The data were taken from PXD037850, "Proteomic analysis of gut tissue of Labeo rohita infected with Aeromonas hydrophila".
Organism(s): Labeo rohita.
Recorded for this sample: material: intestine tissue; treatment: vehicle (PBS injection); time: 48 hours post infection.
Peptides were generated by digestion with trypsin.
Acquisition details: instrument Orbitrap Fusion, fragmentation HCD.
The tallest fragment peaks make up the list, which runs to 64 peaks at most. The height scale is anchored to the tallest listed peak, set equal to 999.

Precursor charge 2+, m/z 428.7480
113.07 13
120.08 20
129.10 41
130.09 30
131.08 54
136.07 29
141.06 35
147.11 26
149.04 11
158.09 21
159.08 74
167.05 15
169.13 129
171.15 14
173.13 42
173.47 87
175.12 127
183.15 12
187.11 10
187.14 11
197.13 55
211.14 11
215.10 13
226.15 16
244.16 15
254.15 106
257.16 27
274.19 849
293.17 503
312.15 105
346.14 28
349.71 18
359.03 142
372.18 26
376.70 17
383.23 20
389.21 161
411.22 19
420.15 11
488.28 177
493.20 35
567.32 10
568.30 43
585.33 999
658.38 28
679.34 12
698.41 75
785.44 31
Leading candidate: ASLPVDVR
Confidence: 0.99
Monoisotopic mass: 855.4814 Da; Precursor error: +0.0 ppm; Intensity explained: 85%; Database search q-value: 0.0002; Source protein: Carboxypeptidase A1 (ROHU_007428, A0A498NWE3); Position in protein: 58-65; Protein's organism: Labeo rohita; Neutral mass: 855.481 Da
Peak assignments: a2 at 131.08, b2-18 at 141.06, y1-17 at 158.09, b2 at 159.08, PV-28 internal at 169.13, y1 at 175.12, LP-28 internal at 183.15, VD-28 internal at 187.11, PV internal at 197.13, LP internal at 211.14, VD internal at 215.10, a3 at 244.16, b3-18 at 254.15, y2-17 at 257.16, y2 at 274.19, y5^2 at 293.17, PVD internal at 312.15, y6^2 at 349.71, y3-17 at 372.18, y3 at 389.21, PVDV internal at 411.22, y4 at 488.28, y5-18 at 567.32, y5-17 at 568.30, y5 at 585.33, y6 at 698.41, y7 at 785.44